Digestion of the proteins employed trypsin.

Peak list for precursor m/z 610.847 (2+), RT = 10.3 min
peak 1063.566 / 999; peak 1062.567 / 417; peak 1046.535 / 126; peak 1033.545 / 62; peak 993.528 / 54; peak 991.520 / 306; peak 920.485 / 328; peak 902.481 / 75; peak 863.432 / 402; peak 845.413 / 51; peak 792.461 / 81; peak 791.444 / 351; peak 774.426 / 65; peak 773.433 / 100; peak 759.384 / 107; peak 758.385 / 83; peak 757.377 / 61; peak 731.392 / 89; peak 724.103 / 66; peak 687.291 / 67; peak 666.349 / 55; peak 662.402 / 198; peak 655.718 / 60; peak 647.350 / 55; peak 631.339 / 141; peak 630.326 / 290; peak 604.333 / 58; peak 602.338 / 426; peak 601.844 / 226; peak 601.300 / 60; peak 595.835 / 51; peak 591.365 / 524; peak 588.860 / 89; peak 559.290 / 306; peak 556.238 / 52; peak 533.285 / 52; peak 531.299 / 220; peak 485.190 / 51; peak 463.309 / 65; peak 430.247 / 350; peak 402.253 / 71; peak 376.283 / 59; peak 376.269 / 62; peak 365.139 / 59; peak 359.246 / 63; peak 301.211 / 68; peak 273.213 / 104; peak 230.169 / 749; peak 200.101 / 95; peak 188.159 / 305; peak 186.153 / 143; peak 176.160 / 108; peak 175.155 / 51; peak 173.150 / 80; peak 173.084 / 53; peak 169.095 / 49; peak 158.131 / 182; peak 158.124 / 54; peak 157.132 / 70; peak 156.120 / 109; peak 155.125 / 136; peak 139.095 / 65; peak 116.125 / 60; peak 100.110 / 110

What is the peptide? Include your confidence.
[TMT6plex]-AEEAQSK[TMT6plex] [firm, 98%]

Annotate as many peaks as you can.
mz,ion
230.17,intact tag
591.37,y3
602.34,parent-17(2+)
791.44,y5
430.25,b2
920.49,y6
559.29,b3
630.33,b4
601.84,parent-18(2+)
531.30,a3
662.40,y4
273.21,a1
773.43,y5-18
758.39,b5
902.48,y6-18
402.25,a2
463.31,y2
774.43,y5-17
359.25,y1-17
376.27,y1
845.41,b6

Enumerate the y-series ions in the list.
y1, y2, y3, y4, y5 and y6.

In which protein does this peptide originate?
Eukaryotic translation initiation factor 3 subunit 10 (HaLaN_11983, A0A699Z2C9, Haematococcus lacustris), residues 110 to 116.

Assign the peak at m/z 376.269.
The peak at m/z 376.269 is the ion y1, which here means the last residue (K), charge 1+.

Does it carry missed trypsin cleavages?
No missed sites.